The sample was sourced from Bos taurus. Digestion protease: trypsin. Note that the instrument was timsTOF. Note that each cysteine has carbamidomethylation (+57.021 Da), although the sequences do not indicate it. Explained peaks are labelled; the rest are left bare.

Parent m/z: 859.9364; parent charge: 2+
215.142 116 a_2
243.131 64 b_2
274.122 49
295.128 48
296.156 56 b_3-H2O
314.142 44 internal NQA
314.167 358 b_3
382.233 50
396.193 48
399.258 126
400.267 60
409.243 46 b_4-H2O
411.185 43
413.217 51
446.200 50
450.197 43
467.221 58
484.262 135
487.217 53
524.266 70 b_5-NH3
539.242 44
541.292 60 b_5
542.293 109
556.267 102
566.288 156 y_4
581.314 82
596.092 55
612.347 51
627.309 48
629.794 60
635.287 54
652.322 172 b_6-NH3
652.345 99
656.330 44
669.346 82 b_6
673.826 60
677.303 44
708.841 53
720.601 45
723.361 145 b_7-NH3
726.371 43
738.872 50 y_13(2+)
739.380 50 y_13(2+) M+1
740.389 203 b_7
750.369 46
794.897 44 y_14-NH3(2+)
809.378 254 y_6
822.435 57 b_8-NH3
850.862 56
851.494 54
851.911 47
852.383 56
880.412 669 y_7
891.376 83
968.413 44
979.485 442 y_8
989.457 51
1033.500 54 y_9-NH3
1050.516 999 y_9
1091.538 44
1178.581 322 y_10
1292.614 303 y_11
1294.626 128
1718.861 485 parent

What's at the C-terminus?
Arginine, R.

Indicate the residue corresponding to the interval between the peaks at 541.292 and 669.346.
Subtraction gives 128.054, which matches the residue mass of glutamine (Q) (128.059).

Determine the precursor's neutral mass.
1717.858 Da. Working: subtract the proton mass 1.00728 from the m/z, then multiply by 2.

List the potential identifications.
IEAINQAVANEYEVR
How sure: near certain, 99%